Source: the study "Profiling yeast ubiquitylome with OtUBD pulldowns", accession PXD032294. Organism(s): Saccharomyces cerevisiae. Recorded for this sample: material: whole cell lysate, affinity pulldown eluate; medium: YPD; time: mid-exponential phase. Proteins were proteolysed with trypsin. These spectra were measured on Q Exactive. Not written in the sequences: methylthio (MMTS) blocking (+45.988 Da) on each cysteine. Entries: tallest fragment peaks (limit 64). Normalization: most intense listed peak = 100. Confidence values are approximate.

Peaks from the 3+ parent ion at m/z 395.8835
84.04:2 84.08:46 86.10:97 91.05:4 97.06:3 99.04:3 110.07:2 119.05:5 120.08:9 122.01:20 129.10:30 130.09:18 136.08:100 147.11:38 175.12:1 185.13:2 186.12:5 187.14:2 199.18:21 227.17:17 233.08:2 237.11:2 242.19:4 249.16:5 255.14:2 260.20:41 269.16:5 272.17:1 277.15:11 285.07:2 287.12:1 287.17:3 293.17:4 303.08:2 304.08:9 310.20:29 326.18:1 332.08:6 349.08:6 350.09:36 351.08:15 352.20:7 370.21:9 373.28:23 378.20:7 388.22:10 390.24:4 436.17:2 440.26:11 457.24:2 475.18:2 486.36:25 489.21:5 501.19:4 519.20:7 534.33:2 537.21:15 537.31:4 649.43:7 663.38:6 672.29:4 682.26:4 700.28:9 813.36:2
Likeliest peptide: KGTTCYLILK - secure
Modifications: only the fixed ones
Molecular formula: C53H92N12O14S2
Theoretical neutral mass: 1184.6297 Da
Precursor error: -0.9 ppm
Share of listed intensity explained: 71%
Bond coverage: 8 of 9
Residues whose order the peaks leave open: K1-G2
Ions assigned:
84.04 2 unknown
84.08 46 imm(K-NH3)
86.10 97 imm(L/I)
91.05 4 unknown
97.06 3 unknown
99.04 3 unknown
110.07 2 unknown
119.05 5 unknown
120.08 9 unknown
122.01 20 unknown
129.10 30 y1-H2O
130.09 18 y1-NH3
136.08 100 imm(Y)
147.11 38 y1
175.12 1 unknown
185.13 2 unknown
186.12 5 b2
187.14 2 y3(2+)
199.18 21 internal LI-CO
227.17 17 internal LI
233.08 2 unknown
237.11 2 unknown
242.19 4 y2-H2O
249.16 5 internal YL-CO
255.14 2 unknown
260.20 41 y2
269.16 5 b3-H2O
272.17 1 unknown
277.15 11 internal YL
285.07 2 unknown
287.12 1 unknown
287.17 3 b3
293.17 4 unknown
303.08 2 unknown
304.08 9 unknown
310.20 29 unknown
326.18 1 unknown
332.08 6 unknown
349.08 6 unknown
350.09 36 unknown
351.08 15 unknown
352.20 7 unknown
370.21 9 b4-H2O
373.28 23 y3
378.20 7 unknown
388.22 10 b4
390.24 4 internal YLI
436.17 2 unknown
440.26 11 unknown
457.24 2 unknown
475.18 2 unknown
486.36 25 y4
489.21 5 unknown
501.19 4 unknown
519.20 7 b5-H2O
534.33 2 unknown
537.21 15 b5
537.31 4 unknown
649.43 7 y5
663.38 6 unknown
672.29 4 a6
682.26 4 b6-H2O
700.28 9 b6
813.36 2 b7